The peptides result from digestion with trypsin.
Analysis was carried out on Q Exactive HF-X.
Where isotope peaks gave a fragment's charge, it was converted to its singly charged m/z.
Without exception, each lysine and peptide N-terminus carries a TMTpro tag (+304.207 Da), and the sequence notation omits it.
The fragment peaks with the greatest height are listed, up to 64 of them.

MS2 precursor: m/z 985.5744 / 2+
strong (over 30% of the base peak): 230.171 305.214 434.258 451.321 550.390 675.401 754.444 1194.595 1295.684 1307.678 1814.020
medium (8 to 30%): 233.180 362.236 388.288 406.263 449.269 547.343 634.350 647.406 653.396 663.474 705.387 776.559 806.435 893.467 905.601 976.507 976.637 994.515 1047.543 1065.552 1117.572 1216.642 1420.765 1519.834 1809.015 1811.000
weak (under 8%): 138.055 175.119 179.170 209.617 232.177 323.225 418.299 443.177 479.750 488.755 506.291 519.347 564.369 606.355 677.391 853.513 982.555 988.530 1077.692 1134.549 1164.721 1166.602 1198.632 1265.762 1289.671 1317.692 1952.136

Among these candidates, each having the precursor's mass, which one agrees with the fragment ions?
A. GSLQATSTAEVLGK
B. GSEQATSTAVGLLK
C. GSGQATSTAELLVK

C, i.e. GSGQATSTAELLVK. Series b and y, matched ions: 4 for A, 4 for B and 22 for C.

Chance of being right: 99%
Peak identities:
* 305.214 = tag ion
* 362.236 = b1
* 449.269 = b2
* 451.321 = y1
* 506.291 = b3
* 550.390 = y2
* 606.355 = a4
* 634.350 = b4
* 663.474 = y3
* 677.391 = a5
* 705.387 = b5
* 776.559 = y4
* 806.435 = b6
* 893.467 = b7
* 905.601 = y5
* 976.507 = b8-18
* 976.637 = y6
* 994.515 = b8
* 1047.543 = b9-18
* 1065.552 = b9
* 1077.692 = y7
* 1164.721 = y8
* 1166.602 = a10
* 1194.595 = b10
* 1265.762 = y9
* 1289.671 = b11-18
* 1307.678 = b11
* 1420.765 = b12
* 1519.834 = b13